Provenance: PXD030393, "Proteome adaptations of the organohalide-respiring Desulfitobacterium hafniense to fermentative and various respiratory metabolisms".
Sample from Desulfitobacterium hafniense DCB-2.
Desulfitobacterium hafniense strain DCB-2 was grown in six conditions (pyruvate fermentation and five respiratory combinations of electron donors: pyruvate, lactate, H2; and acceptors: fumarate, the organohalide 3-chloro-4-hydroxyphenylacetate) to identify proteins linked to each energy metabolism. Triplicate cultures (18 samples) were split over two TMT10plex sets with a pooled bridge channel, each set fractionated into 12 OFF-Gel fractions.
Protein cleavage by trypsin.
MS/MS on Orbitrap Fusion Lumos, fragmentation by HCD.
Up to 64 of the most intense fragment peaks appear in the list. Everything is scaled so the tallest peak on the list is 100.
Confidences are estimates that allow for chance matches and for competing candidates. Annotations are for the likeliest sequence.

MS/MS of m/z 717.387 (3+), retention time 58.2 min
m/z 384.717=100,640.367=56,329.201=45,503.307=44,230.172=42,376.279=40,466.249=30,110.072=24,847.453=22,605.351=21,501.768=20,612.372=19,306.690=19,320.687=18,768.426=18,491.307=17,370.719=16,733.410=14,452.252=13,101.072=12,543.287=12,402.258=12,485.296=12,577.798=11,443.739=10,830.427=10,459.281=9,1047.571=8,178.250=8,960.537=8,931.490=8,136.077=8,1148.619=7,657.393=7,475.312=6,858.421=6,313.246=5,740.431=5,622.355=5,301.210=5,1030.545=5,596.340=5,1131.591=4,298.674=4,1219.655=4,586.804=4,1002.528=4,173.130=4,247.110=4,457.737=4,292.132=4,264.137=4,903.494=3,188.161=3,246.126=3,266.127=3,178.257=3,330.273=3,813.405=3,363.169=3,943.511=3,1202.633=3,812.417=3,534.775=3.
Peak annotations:
384.72: b5 2+
640.37: b4
503.31: b3
230.17: whole tag
376.28: y1
466.25: b6 2+
110.07: Imm-H
847.45: y5
605.35: y3
501.77: b7 2+
612.37: a4
320.69: b4 2+
768.43: b5
491.31: y2
733.41: y4
101.07: Imm-Q
543.29: b8-H2O 2+
402.26: b2
485.30: b3-H2O
830.43: b13 2+
1047.57: y7
960.54: y6
931.49: b6
136.08: Imm-Y
1148.62: y8
475.31: a3
740.43: a5
622.36: b4-H2O
301.21: b1
1030.55: y7-NH3
1131.59: y8-NH3
1219.66: y9
586.80: b9-H2O 2+
1002.53: b7
457.74: b6-NH3 2+
292.13: internal-QY
264.14: internal-QY-CO
903.49: a6
266.13: internal-HQ
363.17: internal-QYA
943.51: y6-NH3
1202.63: y9-NH3
Top candidate: [TMT6plex]-ATTHQYATSLNQNDK[TMT6plex] (confidence 0.99)
Elemental formula: C86[13C]8H150N24[15N]2O31 | Explained intensity: 78% | Source protein: Putative amidase domain-containing protein (Dhaf_2504, B8FUB8) | Position in protein: 76-90 | Neutral mass: 2149.139 Da | Stretches of unproven order: none